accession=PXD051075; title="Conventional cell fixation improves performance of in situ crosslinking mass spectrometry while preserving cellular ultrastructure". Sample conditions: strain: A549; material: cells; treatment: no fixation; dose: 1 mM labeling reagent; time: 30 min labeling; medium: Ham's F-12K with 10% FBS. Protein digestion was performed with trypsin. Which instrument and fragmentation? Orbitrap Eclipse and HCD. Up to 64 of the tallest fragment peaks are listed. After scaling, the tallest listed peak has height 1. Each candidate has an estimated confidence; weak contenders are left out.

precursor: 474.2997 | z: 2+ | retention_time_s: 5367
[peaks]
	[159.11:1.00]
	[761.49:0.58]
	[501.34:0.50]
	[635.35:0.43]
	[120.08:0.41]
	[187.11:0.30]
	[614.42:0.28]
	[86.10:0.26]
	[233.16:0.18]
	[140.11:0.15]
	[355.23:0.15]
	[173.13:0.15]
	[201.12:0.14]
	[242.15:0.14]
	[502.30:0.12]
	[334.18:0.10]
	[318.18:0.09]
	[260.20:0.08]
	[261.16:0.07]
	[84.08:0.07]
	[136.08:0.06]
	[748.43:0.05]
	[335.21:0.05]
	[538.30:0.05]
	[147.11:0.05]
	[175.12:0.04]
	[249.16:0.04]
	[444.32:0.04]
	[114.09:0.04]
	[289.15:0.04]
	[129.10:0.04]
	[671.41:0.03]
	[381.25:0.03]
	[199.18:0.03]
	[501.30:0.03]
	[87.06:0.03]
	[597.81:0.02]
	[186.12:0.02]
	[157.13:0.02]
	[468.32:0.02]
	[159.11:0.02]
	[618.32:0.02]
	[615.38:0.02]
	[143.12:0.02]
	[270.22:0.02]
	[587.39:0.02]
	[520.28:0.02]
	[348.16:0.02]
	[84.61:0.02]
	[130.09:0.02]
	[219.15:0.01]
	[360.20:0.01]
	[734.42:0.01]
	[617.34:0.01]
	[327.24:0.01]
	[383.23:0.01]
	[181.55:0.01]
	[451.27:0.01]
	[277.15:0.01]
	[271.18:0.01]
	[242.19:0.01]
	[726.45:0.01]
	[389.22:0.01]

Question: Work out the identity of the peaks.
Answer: 147.11 = y1 +K | 260.20 = y2 +I | 444.32 = y3 +K(prop) | 501.34 = y4 +G | 614.42 = y5 +L | 761.49 = y6 +F | 381.25 = y6^2+ | 187.11 = b2 +SV | 334.18 = b3 +F | 129.10 = y1-H2O | 130.09 = y1-NH3 | 242.19 = y2-H2O | 159.11 = a2 | 233.16 = int FL-CO | 242.15 = int GK(prop) | 261.16 = int FL | 318.18 = int FLG | 355.23 = int LGK(prop) | 468.32 = int LGK(prop)I | 502.30 = int FLGK(prop) | 84.08 = imm(K-NH3) | 86.10 = imm(L/I) | 120.08 = imm(F)

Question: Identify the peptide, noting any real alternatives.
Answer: SVFLGK(prop)IK
Confidence: fairly high, 90%

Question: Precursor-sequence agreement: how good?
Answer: m/z (calc) = 474.2999; error = -0.3 ppm.

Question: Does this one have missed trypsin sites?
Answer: There are none.